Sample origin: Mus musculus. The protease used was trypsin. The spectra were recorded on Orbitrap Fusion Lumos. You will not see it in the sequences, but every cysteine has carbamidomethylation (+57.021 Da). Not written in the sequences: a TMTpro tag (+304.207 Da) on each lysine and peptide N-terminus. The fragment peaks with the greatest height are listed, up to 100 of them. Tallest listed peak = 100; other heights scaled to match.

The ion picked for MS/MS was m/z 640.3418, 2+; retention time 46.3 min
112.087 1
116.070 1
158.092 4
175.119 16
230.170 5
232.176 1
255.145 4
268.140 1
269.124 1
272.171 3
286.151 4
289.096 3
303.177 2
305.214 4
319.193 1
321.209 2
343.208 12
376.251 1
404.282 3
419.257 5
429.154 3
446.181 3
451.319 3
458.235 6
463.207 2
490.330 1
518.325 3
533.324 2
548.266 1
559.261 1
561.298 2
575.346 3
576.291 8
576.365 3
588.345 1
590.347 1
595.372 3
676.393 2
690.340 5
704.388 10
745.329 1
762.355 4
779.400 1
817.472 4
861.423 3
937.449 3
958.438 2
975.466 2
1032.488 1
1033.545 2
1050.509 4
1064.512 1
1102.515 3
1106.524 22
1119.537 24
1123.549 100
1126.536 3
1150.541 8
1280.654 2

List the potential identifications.
NVGELCQR, confident, 99%

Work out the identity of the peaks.
112.09 is imm(R-NH3), 158.09 is y1-NH3, 175.12 is y1, 286.15 is y2-NH3, 303.18 is y2, 305.21 is cleaved tag, 419.26 is b1, 446.18 is y3-NH3, 463.21 is y3, 490.33 is a2, 518.33 is b2, 559.26 is y4-NH3, 575.35 is b3, 576.29 is y4, 676.39 is a4, 704.39 is b4, 745.33 is y6-NH3, 762.36 is y6, 817.47 is b5, 861.42 is y7

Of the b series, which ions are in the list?
b1, b2, b3, b4 and b5.

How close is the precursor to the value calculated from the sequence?
Calculated m/z 640.3410 implies an error of +1.2 ppm.